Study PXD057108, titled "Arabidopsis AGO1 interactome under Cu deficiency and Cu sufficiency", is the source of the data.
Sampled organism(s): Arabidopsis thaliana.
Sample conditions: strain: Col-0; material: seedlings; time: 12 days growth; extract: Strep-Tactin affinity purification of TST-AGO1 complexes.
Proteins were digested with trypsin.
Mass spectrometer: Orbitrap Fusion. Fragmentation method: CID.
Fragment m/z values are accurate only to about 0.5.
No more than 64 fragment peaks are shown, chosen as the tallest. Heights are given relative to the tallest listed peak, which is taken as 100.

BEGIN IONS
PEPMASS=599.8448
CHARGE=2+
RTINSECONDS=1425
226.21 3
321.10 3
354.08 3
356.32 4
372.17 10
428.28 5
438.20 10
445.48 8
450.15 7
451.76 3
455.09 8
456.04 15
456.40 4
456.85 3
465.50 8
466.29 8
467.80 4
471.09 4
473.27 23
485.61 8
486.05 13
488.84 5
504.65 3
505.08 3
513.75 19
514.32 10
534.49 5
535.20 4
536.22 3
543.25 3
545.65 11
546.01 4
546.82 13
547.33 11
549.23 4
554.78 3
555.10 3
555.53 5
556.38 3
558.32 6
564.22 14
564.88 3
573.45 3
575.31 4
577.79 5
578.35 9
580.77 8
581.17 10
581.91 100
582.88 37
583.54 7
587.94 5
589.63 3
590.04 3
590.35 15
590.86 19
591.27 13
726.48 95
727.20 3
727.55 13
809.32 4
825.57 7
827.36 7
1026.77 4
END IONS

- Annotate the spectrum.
  y3 = 372.17 | y5 = 558.32 | y7 = 726.48 | y8 = 825.57 | y10^2 = 513.75 | b5 = 473.27 | b9 = 827.36 | b4-H2O = 356.32 | b5-H2O = 455.09 | b5-NH3 = 456.04 | b9-H2O = 809.32 | prec-H2O^2 = 590.86

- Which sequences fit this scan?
  TASNVPASVPKK
P(correct): 0.99

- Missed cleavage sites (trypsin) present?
  The count is 1, after K11.

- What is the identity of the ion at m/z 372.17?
  Peak m/z 372.17 -> y3: the last 3 residues (PKK), charge 1+.

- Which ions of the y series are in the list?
  y3, y5, y7, y8 and y10.

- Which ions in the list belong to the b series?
  b5 and b9.